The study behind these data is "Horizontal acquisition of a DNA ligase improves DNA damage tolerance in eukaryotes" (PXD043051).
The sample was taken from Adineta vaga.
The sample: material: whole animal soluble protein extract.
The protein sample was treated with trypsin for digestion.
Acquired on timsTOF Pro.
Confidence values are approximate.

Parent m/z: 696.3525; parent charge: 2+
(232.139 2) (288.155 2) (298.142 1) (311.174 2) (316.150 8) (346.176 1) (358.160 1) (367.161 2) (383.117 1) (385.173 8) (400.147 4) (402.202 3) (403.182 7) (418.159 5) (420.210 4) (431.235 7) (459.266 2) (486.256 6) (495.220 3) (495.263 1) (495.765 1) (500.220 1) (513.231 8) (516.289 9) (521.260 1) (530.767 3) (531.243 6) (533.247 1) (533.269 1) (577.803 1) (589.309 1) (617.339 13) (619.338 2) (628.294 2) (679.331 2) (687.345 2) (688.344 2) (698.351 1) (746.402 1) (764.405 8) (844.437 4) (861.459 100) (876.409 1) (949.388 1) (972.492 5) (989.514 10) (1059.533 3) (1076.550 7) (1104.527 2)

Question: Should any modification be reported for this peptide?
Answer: No modification to report.

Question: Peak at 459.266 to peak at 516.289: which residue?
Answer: The match is glycine (G): gap 57.023, residue mass 57.021.

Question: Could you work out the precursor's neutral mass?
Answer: M = (m/z − 1.00728) × 2 = 1390.690 Da.

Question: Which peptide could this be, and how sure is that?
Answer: SDLSQPFTGNIGR (0.99)

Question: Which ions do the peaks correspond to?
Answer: 232.139 = y2 | 288.155 = a3 | 298.142 = b3-18 | 316.150 = b3 | 346.176 = PFT internal | 385.173 = b4-18 | 403.182 = b4 | 431.235 = y8^2 | 459.266 = y4 | 486.256 = y9-18^2 | 495.263 = y9^2 | 495.765 = y9^2+i | 513.231 = b5-18 | 516.289 = y5 | 531.243 = b5 | 617.339 = y6 | 628.294 = b6 | 687.345 = precursor-18^2 | 746.402 = y7-18 | 764.405 = y7 | 844.437 = y8-17 | 861.459 = y8 | 876.409 = b8 | 972.492 = y9-17 | 989.514 = y9 | 1059.533 = y10-17 | 1076.550 = y10

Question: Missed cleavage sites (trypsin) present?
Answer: Zero missed sites.